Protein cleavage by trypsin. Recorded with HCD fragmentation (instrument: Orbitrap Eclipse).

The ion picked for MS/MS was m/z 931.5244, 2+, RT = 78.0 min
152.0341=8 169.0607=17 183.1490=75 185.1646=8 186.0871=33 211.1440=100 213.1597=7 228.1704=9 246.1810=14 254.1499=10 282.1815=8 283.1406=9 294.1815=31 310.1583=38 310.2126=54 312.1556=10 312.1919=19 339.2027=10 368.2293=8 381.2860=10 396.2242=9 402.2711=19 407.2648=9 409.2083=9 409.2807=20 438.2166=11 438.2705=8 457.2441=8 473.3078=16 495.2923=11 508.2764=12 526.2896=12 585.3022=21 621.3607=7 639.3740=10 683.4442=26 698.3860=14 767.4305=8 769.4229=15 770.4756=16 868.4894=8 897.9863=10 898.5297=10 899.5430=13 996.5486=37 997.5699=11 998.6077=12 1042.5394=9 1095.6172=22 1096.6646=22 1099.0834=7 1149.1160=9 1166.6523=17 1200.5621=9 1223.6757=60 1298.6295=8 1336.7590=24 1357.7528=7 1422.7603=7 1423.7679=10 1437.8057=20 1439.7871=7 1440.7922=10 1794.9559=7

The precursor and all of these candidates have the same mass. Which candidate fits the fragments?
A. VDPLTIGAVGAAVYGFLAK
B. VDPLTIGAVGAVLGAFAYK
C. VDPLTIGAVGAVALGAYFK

The answer is C, VDPLTIGAVGAVALGAYFK. The number of matched b and y ions is 12 for A, 12 for B and 16 for C.

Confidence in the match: 0.99
Peak labels:
1223.68 → y13
996.55 → y10
294.18 → y2
1336.76 → y14
1095.62 → y11
585.30 → y5
1437.81 → y15
312.19 → int. PLT
1166.65 → y12
769.42 → y7
698.39 → y6
526.29 → b5
508.28 → b5-H2O
639.37 → b6
312.16 → b3
868.49 → y8
767.43 → b8
457.24 → y3
621.36 → b6-H2O